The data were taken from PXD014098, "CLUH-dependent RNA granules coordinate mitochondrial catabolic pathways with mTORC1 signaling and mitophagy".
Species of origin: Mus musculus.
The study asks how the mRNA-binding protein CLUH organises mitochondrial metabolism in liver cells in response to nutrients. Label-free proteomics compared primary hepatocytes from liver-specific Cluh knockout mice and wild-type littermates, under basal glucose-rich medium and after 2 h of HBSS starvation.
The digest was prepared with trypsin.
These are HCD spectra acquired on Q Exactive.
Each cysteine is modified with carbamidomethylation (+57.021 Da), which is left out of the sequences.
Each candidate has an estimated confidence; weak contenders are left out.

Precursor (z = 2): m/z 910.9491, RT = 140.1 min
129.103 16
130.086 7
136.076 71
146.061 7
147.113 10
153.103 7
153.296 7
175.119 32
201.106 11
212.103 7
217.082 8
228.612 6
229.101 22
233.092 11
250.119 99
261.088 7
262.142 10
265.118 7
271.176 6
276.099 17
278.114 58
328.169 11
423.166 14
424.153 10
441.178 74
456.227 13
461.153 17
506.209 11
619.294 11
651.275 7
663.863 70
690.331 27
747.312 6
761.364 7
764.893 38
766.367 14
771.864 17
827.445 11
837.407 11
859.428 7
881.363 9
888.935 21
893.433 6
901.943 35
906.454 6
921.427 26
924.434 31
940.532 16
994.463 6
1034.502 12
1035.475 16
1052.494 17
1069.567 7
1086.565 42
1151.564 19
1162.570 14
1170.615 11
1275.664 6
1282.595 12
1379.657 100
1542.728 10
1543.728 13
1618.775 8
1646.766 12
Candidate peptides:
#1 YESDRTELGFTSFIR (almost certain)
Modifications: none; Elemental formula: C81H121N21O27; Precursor mass error: +5.3 ppm; Explained intensity: 28%; Bonds covered: 7 of 14; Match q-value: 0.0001; Protein's organism: Mus musculus; Residues the ladder does not order: Y1-E2, S3-D4, G9-I14
Peaks accounted for: immonium Y at 136.076 | y1 at 175.119 | a2 at 265.118 | y2-NH3 at 271.176 | b5 at 651.275 | y11++ at 663.863 | y13++ at 764.893 | y7 at 827.445 | b7 at 881.363 | precursor-H2O++ at 901.943 | y8 at 940.532 | b8 at 994.463 | y9 at 1069.567 | y10 at 1170.615 | a14 at 1618.775 | b14 at 1646.766